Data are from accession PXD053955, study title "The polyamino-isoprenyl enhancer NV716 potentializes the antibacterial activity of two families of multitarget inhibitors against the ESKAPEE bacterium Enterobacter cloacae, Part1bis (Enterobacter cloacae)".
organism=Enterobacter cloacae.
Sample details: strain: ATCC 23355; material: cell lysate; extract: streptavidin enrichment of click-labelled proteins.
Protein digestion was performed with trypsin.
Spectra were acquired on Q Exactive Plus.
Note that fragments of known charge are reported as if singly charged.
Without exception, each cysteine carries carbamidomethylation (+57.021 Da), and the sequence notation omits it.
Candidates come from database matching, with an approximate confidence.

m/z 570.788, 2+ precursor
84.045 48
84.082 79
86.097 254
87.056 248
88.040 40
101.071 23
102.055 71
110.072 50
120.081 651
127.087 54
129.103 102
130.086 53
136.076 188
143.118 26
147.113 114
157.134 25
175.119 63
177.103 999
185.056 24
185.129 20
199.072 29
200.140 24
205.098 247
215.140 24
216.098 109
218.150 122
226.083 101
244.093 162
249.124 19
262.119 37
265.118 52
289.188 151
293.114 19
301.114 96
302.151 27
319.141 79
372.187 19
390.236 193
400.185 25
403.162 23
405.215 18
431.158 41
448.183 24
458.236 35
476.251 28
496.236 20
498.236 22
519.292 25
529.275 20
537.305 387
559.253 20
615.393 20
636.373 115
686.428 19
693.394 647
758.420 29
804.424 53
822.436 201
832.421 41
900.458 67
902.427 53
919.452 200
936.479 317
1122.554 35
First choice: GFNEGVFTAAK - 99%
PTMs: none | Molecular formula: C52H77N13O16 | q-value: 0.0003 | From protein: Dihydroorotase (pyrC, A0A0M7HN29) | Position in protein: 93-103 | Protein's organism: Enterobacter cloacae | Precursor neutral mass: 1139.561 Da | Residues the ladder does not order: G1-F2
Ion assignments: 177.10 = a2, 120.08 = imm. F, 693.39 = y7, 537.31 = y5, 936.48 = y9, 87.06 = imm. N, 205.10 = b2, 822.44 = y8, 919.45 = y9-NH3, 390.24 = y4, 244.09 = internal NE, 289.19 = y3, 218.15 = y2, 636.37 = y6, 147.11 = y1, 216.10 = internal NE-CO, 129.10 = y1-H2O, 226.08 = internal NE-H2O, 301.11 = internal NEG, 84.08 = imm. K-NH3, 319.14 = b3, 102.06 = imm. E, 804.42 = y8-H2O, 130.09 = y1-NH3, 84.05 = imm. E-H2O, 431.16 = b4-NH3, 262.12 = internal FN, 400.19 = internal NEGV, 519.29 = y5-H2O, 448.18 = b4, 200.14 = y2-H2O, 249.12 = internal FT, 405.22 = internal GVFT